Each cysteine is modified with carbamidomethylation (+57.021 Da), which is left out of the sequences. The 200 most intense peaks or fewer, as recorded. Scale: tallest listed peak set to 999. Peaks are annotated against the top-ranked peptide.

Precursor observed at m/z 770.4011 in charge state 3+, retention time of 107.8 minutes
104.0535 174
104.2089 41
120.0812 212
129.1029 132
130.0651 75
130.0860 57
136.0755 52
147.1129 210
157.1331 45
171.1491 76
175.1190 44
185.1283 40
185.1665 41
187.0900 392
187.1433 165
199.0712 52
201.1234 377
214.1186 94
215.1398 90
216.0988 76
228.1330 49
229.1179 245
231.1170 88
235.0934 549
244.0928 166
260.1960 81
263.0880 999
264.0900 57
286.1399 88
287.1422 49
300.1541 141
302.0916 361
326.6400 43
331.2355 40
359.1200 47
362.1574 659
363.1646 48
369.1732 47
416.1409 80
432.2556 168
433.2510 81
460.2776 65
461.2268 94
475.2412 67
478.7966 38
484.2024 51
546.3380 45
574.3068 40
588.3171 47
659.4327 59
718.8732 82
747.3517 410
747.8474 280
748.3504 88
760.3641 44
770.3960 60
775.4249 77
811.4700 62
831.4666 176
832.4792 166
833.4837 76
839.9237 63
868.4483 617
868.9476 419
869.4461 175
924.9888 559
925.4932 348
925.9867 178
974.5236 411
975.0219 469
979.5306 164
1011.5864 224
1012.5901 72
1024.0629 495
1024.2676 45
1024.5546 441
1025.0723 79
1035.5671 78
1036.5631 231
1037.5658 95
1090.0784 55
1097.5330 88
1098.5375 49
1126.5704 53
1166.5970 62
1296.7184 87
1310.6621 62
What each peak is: imm M = 104.05; y1-H2O = 129.10; y1-NH3 = 130.09; imm Y = 136.08; y1 = 147.11; AL-CO internal = 157.13; AL internal = 185.13; SL internal = 201.12; LGG internal = 228.13; VE internal = 229.12; MV internal = 231.12; a2 = 235.09; y2 = 260.20; b2 = 263.09; b2 13C = 264.09; LGE internal = 300.15; y3 = 331.24; b3 = 362.16; b3 13C = 363.16; y4 = 460.28; b4 = 461.23; b5 = 574.31; y13²⁺ = 718.87; b7 = 760.36; precursor³⁺ = 770.40; y14²⁺ = 775.42; y16²⁺ = 868.45; y16²⁺ 13C = 868.95; y16²⁺ 13C2 = 869.45; y17²⁺ = 924.99; y17²⁺ 13C = 925.49; y17²⁺ 13C2 = 925.99; y18²⁺ = 974.52; y18²⁺ 13C = 975.02; y19²⁺ = 1024.06; b11-NH3 = 1126.57; y10 = 1166.60
Candidate sequences: {"MMVVLGELGGRDEYSLVEALK": "99%"}
PTMs: none; Elemental formula: C101H169N25O32S2; Calculated monoisotopic mass: 2308.1807 Da; Matched intensity: 58%; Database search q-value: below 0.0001; Neutral mass: 2308.181 Da

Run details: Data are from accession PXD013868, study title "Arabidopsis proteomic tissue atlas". The sample was taken from Arabidopsis thaliana. Sample details: strain: Columbia-0; genotype: wild type. Peptides were produced with trypsin as the protease. Instrument: Q Exactive HF; fragmentation: HCD.